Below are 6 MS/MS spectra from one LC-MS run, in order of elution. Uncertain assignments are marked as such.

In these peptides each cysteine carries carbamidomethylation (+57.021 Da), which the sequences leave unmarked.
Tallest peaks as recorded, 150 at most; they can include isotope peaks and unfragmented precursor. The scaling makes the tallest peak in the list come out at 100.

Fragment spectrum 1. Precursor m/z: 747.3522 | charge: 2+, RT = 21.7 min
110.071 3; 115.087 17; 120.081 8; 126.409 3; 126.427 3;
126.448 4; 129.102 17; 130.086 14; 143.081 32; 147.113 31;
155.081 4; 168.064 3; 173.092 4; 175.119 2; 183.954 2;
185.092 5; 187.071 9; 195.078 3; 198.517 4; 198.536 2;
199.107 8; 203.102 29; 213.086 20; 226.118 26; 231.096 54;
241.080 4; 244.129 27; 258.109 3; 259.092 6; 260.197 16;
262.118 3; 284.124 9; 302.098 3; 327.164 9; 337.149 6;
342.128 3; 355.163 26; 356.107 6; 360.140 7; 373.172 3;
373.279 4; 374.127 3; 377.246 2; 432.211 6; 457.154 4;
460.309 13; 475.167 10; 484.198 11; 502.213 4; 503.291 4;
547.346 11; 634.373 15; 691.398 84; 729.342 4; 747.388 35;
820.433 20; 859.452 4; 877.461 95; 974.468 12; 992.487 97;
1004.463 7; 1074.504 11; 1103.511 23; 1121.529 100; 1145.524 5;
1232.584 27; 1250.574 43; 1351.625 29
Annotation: no assignments
First choice: no reliable match

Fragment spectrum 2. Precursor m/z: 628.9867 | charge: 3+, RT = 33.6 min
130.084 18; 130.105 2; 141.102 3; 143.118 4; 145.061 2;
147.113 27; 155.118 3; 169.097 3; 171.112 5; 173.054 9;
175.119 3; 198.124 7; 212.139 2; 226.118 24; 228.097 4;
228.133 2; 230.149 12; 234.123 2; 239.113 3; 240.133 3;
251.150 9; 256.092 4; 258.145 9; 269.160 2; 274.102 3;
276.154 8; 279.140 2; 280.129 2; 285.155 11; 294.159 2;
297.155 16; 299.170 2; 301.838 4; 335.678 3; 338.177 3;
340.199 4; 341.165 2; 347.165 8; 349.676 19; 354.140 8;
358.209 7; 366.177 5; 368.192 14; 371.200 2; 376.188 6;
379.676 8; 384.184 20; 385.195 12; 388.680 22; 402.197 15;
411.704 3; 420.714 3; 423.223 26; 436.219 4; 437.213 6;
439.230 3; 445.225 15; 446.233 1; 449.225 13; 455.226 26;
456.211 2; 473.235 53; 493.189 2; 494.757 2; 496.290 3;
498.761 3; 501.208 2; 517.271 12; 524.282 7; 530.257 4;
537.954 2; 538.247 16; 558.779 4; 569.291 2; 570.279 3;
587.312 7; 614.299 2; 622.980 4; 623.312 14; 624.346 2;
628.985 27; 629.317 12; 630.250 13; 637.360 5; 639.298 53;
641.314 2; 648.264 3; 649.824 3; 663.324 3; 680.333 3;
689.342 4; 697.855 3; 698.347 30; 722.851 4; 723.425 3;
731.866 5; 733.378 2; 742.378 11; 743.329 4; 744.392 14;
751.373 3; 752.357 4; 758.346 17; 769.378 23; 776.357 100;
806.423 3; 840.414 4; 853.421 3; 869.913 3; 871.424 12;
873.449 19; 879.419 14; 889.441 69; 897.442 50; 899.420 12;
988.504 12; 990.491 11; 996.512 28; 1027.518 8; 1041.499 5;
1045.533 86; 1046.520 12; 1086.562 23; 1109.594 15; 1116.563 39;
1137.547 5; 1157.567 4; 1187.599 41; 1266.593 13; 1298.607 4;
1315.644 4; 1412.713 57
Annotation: no assignments
First choice: unknown

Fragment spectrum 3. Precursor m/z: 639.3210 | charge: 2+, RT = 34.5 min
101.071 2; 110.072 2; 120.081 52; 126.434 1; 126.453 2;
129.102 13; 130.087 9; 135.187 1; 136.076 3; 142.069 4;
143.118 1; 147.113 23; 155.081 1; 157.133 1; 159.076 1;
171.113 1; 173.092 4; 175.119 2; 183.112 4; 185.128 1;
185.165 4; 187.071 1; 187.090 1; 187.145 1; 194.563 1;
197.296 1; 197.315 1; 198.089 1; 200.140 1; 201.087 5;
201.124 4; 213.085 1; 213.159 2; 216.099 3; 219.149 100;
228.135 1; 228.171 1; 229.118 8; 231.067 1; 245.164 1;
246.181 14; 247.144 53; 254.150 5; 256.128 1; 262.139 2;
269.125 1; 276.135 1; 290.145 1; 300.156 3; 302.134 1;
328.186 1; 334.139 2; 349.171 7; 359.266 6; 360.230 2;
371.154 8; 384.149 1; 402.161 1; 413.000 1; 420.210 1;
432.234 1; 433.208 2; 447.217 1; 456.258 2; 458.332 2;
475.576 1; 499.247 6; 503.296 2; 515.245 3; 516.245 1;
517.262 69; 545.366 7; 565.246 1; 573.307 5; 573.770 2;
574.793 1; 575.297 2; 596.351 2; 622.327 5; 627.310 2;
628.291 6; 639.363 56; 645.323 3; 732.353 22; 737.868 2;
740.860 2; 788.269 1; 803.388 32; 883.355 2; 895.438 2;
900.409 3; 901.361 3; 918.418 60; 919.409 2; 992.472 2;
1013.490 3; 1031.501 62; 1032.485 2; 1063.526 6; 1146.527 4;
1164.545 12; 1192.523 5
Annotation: no assignments
First choice: unknown

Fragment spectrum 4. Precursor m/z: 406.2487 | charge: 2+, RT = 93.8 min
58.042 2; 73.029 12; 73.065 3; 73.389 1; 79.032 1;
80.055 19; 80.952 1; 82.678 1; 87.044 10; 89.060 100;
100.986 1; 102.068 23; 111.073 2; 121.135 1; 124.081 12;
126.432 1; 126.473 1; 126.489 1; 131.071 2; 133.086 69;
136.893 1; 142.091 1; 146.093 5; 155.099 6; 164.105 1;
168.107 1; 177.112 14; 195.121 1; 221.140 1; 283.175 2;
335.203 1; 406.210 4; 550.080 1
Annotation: no assignments
First choice: unknown

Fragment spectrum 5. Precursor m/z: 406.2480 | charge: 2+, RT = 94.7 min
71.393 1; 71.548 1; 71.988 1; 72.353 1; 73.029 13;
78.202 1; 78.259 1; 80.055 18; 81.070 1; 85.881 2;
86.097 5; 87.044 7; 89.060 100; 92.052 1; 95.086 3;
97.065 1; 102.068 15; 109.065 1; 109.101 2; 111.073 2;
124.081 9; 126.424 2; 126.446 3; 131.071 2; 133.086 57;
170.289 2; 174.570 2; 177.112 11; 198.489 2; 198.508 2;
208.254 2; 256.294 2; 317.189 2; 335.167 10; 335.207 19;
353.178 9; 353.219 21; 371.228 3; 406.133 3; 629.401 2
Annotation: no assignments
First choice: unassigned

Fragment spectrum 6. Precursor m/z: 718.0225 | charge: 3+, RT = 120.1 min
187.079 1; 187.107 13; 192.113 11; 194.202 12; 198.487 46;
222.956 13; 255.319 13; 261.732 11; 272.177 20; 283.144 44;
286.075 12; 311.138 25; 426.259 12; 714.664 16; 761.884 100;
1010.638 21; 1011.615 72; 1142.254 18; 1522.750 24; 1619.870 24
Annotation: no assignments
First choice: unassigned

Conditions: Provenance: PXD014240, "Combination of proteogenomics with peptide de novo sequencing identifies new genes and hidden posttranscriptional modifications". Species: Sordaria macrospora. Experimental condition: strain: R19027 (wild type); genotype: wild type; genome: PRJNA391581; material: mycelium; time: 7 days; medium: BMM liquid medium; method: trypsin digestion, pH 8. Proteolytic enzyme: trypsin.